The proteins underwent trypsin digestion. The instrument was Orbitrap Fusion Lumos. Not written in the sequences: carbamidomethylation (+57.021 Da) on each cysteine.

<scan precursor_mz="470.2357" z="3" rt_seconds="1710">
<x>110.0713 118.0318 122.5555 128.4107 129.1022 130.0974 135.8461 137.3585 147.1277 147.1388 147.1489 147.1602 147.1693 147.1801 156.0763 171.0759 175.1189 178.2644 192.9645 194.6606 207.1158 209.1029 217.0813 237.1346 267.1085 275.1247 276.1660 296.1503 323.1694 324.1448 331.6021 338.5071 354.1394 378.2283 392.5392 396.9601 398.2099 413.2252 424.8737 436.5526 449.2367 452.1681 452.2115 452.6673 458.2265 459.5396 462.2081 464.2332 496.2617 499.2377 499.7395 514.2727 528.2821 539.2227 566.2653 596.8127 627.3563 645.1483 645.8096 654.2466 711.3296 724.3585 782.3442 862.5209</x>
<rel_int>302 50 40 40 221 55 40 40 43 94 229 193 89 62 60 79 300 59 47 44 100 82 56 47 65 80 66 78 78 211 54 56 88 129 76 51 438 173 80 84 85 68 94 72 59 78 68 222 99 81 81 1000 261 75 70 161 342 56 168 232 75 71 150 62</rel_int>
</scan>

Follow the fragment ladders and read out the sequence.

Precursor m/z 470.2357, charge 3+, neutral mass 1407.685 Da.

y-ion ladder, read starting at the C-terminus, from H2O plus a proton (19.018):
y1 175.1189: +156.1011 = R
y2 276.1660: +101.0471 = T
y3 413.2252: +137.0592 = H
y4 514.2727: +101.0475 = T
y5 627.3563: +113.0836 = L/I
MH+ exceeds the last y ion by 781.34, corresponding to a gap, not read here

Starting from a proton (1.007), the b series reads from the N-terminus:
b2 217.0813: +216.0740 = a gap that may be D + T, or E + S (this step gives no order)
b3 354.1394: +137.0581 = H
b5 539.2227: +185.0833 = a gap that may be A + N, or G + Q (this step gives no order)
b6 654.2466: +115.0239 = D
b7 782.3442: +128.0976 = K

So far the sequence reads [gap 216.0740]H[gap 185.0833]DKLTHTR, with masses in place of the unread parts. Any L could be I.

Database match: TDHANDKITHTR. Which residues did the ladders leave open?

TD weighs 216.075, for the gap of 216.0740.
AN weighs 185.080, for the gap of 185.0833.
Whole peptide: calculated 1407.685 Da, measured 1407.685.

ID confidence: 99%
Identified fragments:
110.0713	imm H
175.1189	y1
207.1158	y3++
209.1029	int. HA
217.0813	b2
276.1660	y2
354.1394	b3
378.2283	y6++
398.2099	y10+++
413.2252	y3
436.5526	y11+++
464.2332	prec-H2O+++
496.2617	y4-H2O
514.2727	y4
528.2821	y9++
539.2227	b5
596.8127	y10++
627.3563	y5
645.8096	y11-NH3++
654.2466	b6
782.3442	b7